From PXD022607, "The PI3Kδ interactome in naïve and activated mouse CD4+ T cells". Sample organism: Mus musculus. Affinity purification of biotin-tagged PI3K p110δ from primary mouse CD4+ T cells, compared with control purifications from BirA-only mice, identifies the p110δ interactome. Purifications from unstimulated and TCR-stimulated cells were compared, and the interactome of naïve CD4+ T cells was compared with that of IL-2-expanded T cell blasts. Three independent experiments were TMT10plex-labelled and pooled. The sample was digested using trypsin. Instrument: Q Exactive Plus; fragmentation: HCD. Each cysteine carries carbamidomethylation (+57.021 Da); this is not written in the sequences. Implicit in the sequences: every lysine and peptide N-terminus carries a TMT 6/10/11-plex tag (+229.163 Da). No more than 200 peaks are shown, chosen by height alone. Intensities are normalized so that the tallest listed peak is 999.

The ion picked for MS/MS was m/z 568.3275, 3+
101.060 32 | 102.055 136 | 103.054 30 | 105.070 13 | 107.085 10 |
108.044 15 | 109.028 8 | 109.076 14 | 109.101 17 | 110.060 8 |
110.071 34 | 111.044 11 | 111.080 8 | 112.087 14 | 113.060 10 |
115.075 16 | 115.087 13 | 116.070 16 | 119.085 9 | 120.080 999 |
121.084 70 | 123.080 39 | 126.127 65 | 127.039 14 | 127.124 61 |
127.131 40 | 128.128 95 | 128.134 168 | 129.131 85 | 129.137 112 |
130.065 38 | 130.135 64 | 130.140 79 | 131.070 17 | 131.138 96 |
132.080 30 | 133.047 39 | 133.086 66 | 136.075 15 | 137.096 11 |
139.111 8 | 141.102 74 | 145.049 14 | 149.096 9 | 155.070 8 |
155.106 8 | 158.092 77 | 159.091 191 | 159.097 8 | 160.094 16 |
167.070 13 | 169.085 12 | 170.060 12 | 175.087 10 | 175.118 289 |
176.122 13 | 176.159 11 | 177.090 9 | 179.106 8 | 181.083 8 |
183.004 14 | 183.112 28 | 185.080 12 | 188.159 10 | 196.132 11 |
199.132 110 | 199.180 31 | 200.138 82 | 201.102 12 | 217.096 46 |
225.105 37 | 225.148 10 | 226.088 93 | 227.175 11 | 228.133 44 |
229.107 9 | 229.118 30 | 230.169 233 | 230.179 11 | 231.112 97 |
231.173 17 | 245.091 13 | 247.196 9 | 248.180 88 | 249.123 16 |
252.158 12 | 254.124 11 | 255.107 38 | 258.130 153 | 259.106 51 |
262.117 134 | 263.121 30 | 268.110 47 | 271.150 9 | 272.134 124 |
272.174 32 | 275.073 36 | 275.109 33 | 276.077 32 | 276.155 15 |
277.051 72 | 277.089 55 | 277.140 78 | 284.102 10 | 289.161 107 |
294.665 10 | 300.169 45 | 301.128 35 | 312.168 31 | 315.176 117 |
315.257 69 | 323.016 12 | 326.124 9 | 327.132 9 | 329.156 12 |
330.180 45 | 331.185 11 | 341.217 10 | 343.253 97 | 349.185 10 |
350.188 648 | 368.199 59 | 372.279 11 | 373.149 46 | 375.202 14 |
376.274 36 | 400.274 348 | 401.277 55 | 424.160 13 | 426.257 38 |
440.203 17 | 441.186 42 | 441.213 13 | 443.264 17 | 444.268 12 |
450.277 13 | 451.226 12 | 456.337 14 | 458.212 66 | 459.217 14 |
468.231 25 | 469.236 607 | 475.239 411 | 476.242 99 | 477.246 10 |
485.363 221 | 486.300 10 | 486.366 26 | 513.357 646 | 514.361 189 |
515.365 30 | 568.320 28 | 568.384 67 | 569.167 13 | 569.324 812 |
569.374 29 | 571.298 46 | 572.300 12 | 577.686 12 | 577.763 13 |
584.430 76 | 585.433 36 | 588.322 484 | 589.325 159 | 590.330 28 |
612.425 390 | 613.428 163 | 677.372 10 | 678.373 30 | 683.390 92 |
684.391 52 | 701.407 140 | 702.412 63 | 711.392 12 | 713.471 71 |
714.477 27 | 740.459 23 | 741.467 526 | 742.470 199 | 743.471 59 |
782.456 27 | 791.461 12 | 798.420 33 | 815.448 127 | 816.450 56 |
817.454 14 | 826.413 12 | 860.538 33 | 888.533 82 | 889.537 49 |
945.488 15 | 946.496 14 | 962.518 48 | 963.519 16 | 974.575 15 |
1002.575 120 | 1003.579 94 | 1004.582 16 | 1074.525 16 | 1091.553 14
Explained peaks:
175.118 → y1 +R
289.161 → y2 +N
475.239 → y3 +W
588.322 → y4 +L
294.665 → y4^2
701.407 → y5 +I
815.448 → y6 +N
962.518 → y7 +F
1091.553 → y8 +E
343.253 → b1 +L
400.274 → b2 +G
513.357 → b3 +L
612.425 → b4 +V
741.467 → b5 +E
888.533 → b6 +F
1002.575 → b7 +N
158.092 → y1-NH3
271.150 → y2-H2O
272.134 → y2-NH3
458.212 → y3-NH3
571.298 → y4-NH3
798.420 → y6-NH3
945.488 → y7-NH3
1074.525 → y8-NH3
315.257 → a1
372.279 → a2
485.363 → a3
584.430 → a4
713.471 → a5
860.538 → a6
199.180 → IL-CO internal
200.138 → NI-CO internal
227.175 → IL internal
228.133 → NI internal
229.118 → VE internal
262.117 → FN internal
272.174 → LW-CO internal
300.169 → LW internal
301.128 → WN internal
341.217 → NIL internal
375.202 → FNI internal
102.055 → imm. E
112.087 → imm. R-NH3
120.080 → imm. F
159.091 → imm. W
230.169 → whole tag
126.127 → reporter
127.124 → reporter
127.131 → reporter
128.128 → reporter
128.134 → reporter
129.131 → reporter
129.137 → reporter
130.135 → reporter
130.140 → reporter
131.138 → reporter
121.084 → imm. F+i
159.097 → y1-NH3+i
160.094 → imm. W+i
176.122 → y1+i
231.173 → whole tag+i
263.121 → FN internal+i
401.277 → b2+i
459.217 → y3-NH3+i
476.242 → y3+i
477.246 → y3+2i
486.366 → a3+i
514.361 → b3+i
515.365 → b3+2i
572.300 → y4-NH3+i
585.433 → a4+i
589.325 → y4+i
590.330 → y4+2i
613.428 → b4+i
702.412 → y5+i
714.477 → a5+i
742.470 → b5+i
743.471 → b5+2i
816.450 → y6+i
817.454 → y6+2i
889.537 → b6+i
946.496 → y7-NH3+i
963.519 → y7+i
1003.579 → b7+i
1004.582 → b7+2i
Putative IDs:
* LGLVEFNILWNR, probability 90%
Molecular formula: C78[13C]4H128N19[15N]O19
Monoisotopic mass: 1701.9769 Da
Species: Mus musculus
Order taken from the database: none